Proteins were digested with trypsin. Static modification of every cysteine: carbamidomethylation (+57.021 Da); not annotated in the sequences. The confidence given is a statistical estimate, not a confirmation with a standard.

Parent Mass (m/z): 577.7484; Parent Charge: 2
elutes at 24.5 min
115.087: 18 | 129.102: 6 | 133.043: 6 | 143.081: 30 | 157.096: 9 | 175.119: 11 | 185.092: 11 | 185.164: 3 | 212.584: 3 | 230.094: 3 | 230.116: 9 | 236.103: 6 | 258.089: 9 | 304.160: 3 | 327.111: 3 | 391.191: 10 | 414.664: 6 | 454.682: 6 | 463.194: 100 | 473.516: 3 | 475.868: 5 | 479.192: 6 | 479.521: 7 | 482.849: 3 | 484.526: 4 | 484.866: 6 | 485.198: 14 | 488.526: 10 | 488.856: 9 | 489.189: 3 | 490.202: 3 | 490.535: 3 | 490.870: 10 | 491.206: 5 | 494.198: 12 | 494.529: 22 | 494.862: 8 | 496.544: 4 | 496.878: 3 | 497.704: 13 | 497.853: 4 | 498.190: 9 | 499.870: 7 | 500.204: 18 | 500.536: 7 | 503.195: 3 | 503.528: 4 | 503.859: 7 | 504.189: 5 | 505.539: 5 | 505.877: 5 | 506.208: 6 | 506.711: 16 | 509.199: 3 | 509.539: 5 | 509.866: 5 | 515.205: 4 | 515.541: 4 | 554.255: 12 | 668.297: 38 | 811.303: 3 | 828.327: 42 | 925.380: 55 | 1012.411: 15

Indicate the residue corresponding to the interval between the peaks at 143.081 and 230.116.
The gap amounts to 87.035; the matching residue is serine (S) at residue mass 87.032.

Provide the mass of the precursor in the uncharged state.
1153.482 Da; that is (m/z − 1.00728) times 2.

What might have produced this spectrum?
1. AASPCNYSER | 99%

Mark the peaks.
y1 = 175.119, y2 = 304.160, y3 = 391.191, y4 = 554.255, y5 = 668.297, y6 = 828.327, y6++ = 414.664, y7 = 925.380, y7++ = 463.194, y8 = 1012.411, y8++ = 506.711, b2 = 143.081, b3 = 230.116, y6-NH3 = 811.303, y7-NH3++ = 454.682, y8-H2O++ = 497.704, a2 = 115.087, int(SP-CO) = 157.096, int(SP) = 185.092, int(PC-CO) = 230.094, int(PC) = 258.089, C(cam) immonium = 133.043

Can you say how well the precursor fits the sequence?
With a calculated m/z of 577.7484, the error comes to 0.0 ppm.